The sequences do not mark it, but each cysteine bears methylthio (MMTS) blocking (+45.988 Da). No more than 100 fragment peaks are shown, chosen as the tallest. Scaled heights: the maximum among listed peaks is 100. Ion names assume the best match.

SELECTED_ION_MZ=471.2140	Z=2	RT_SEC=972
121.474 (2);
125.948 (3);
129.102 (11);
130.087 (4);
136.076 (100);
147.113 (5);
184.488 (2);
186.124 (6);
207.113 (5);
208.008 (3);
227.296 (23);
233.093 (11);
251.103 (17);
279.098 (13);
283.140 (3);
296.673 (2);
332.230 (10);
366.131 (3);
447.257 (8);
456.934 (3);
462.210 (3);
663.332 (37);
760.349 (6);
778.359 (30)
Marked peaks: y1-H2O (129.10), y1-NH3 (130.09), imm Y (136.08), y1 (147.11), internal-GK (186.12), a2 (251.10), b2 (279.10), y3 (332.23), b3 (366.13), y4 (447.26), p-H2O^2 (462.21), y6 (663.33), y7-H2O (760.35), y7 (778.36)
Putative peptide: YDSEDGKK (confidence 99%)
Monoisotopic mass: 940.4138 Da
Cleavages seen: 6 of 7
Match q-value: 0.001

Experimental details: Sample origin: Arabidopsis thaliana. Conditions of this sample: strain: Col-0; material: seedlings, 7-day-old; extract: streptavidin pull-down of biotinylated proteins, on-bead trypsin digest. The proteins underwent trypsin digestion. The measurements used Orbitrap Exploris 480 as the mass spectrometer and HCD for fragmentation.